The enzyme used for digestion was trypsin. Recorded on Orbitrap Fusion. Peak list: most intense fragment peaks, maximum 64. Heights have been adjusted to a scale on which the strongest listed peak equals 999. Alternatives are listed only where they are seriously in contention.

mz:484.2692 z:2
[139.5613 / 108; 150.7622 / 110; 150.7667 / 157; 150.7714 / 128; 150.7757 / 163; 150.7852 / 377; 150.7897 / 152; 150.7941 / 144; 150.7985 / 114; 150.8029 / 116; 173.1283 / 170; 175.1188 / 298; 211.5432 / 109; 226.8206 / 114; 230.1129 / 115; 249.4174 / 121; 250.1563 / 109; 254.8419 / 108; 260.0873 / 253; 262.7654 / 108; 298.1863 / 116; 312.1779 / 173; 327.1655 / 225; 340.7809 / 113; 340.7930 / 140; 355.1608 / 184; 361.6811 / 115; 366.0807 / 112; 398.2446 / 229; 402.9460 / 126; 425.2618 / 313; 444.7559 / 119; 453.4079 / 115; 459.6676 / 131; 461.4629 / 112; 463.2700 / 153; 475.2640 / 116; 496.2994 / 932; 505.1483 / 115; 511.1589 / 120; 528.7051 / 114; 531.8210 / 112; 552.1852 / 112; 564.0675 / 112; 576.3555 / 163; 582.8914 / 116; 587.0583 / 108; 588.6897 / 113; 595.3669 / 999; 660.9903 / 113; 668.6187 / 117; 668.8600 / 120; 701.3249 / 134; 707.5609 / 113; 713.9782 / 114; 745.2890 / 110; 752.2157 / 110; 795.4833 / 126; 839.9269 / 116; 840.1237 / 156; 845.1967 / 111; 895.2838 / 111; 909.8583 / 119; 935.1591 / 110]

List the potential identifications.
GDSIVALHR (99%)

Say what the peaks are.
595.3669 y5
496.2994 y4
425.2618 y3
175.1188 y1
260.0873 b3
398.2446 y7^2
355.1608 b4-H2O
312.1779 y2
795.4833 y7
298.1863 y5^2
475.2640 parent-H2O^2

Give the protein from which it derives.
Pyruvate kinase (CHLRE_12g533550v5, A8IVR6), residues 487 to 495.

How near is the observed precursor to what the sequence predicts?
A theoretical m/z of 484.2696 puts the error at -0.9 ppm.

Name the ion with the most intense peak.
The peak at m/z 595.3669 belongs to y5, i.e. the last 5 residues (VALHR), charge 1+.

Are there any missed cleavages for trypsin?
None were missed.